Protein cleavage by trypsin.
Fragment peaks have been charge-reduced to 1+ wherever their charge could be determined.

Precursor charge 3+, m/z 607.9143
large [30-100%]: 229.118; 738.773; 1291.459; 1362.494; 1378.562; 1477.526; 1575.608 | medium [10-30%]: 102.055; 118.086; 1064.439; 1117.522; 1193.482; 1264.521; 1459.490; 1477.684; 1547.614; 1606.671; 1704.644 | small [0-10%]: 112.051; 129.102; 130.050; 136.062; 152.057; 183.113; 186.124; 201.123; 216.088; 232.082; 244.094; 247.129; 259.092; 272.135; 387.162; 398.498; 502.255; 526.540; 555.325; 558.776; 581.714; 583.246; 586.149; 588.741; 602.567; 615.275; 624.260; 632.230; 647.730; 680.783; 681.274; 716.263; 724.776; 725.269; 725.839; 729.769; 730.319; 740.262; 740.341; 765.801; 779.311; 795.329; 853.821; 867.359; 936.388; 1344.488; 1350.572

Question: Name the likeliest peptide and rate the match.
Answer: RDDLDDHS(ph)QEANVEV
Posterior probability: 99%

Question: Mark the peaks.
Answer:
- Imm-E, 102.06
- y1, 118.09
- y2-18, 229.12
- y2, 247.13
- b2, 272.14
- b3, 387.16
- b9(2+), 581.71
- b5, 615.28
- b12-18(2+), 729.77
- b12(2+), 738.77
- b7, 867.36
- b8-98, 936.39
- b9-98, 1064.44
- b10-98, 1193.48
- b11-98, 1264.52
- b10, 1291.46
- b11-18, 1344.49
- b11, 1362.49
- b12-98, 1378.56
- a13, 1547.61
- b13, 1575.61
- b14-98, 1606.67
- b14, 1704.64

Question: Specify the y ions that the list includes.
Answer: y1 and y2.

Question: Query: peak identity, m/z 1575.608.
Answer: m/z 1575.608: b13, the first 13 residues (RDDLDDHSQEANV), charge 1+.

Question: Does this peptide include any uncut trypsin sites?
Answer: Cleavage did not occur after R1; the total is 1.

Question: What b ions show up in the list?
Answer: b2, b3, b5, b7, b9, b10, b11, b12, b13 and b14.